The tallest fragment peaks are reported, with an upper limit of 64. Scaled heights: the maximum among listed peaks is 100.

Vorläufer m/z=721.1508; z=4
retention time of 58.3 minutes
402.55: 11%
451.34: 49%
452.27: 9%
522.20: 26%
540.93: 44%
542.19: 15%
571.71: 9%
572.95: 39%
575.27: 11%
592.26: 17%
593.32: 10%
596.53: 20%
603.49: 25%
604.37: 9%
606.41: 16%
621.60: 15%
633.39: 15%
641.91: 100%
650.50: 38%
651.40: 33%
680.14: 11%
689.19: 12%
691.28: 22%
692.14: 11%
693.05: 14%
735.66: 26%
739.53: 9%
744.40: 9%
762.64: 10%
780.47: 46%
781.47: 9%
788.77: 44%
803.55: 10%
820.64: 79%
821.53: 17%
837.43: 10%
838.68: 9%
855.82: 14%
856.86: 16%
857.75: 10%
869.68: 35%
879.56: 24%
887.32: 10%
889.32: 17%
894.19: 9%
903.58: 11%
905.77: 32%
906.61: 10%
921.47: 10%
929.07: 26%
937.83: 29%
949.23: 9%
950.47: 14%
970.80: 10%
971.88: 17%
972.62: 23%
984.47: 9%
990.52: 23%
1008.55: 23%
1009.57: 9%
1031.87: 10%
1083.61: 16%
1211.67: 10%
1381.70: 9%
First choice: [iTRAQ8plex]-GTEDITSPHGIPLDLLDRVM[Oxidation]IIR (very strong)
Calculated monoisotopic mass: 2880.5686 Da
Mass error: +1.9 ppm
Bond coverage: 9 of 22
Protein: RuvB-like 1 (Ruvbl1, P60123)
Residues: 340-362
Order not shown by the fragments: G1-E3, D4-T6, P12-D14, L15-D17, R18-R23
Peaks accounted for:
- 402.55: y6++
- 572.95: y9++
- 592.26: b3+
- 650.50: b10++
- 735.66: y12++
- 803.55: y6+
- 820.64: y14++
- 869.68: b14++
- 889.32: y15++
- 903.58: b6-H2O+ or b22+++
- 921.47: b6+
- 937.83: y16++
- 990.52: b7-H2O+
- 1008.55: b7+
- 1009.57: b7+ iso1
- 1031.87: y18++ or y8+

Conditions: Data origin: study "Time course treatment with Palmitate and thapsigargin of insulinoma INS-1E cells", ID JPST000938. In terms of species, the sample is from Rattus rattus. Proteolysis was carried out with trypsin. Acquisition details: instrument LTQ Orbitrap Velos, fragmentation CID. Fragments were measured at unit resolution, so match them within 0.5 m/z.